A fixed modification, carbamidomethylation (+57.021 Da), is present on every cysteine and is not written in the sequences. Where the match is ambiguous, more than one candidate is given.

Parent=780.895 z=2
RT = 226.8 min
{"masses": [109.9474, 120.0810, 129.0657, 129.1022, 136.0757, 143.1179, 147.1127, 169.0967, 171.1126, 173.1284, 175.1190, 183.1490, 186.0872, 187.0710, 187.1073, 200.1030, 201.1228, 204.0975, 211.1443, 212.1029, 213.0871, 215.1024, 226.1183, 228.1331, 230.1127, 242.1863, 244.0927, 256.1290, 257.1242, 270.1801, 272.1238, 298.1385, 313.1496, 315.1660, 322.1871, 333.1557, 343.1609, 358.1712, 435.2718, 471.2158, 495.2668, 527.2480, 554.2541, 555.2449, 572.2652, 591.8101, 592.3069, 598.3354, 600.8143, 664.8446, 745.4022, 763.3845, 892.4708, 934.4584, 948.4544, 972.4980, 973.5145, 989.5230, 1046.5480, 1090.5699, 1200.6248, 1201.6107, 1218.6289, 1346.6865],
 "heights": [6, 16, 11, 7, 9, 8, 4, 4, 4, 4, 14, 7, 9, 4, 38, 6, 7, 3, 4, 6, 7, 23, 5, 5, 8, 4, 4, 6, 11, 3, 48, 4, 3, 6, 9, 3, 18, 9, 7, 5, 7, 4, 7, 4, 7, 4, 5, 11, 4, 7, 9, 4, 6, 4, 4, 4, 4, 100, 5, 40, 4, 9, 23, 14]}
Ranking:
- DVGAQTPFFYIFR, near certain
Cleavages seen: 11 of 12; Termini: one end was not made by the enzyme; Order not shown by the fragments: D1-V2
Peaks accounted for:
120.0810 imm F
129.0657 internal GA
136.0757 imm Y
175.1190 y1
187.1073 a2
200.1030 internal AQ
212.1029 internal QT-H2O
215.1024 b2
228.1331 internal VGA
230.1127 internal QT
257.1242 internal GAQ
272.1238 b3
315.1660 a4
322.1871 y2
343.1609 b4
358.1712 internal GAQT
435.2718 y3
471.2158 b5
495.2668 y7^2
554.2541 b6-H2O
555.2449 b6-NH3
572.2652 b6
598.3354 y4
600.8143 y9-H2O^2
664.8446 y11-H2O^2
745.4022 y5
892.4708 y6
972.4980 y7-NH3
989.5230 y7
1090.5699 y8
1200.6248 y9-H2O
1201.6107 y9-NH3
1218.6289 y9
1346.6865 y11

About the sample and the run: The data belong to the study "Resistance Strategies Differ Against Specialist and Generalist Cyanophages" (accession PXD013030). Conditions of this sample: organism: Synechococcus; treatment: cyanophage infection. Digested with trypsin. Peptides were fragmented with HCD and the spectra were recorded on Q Exactive.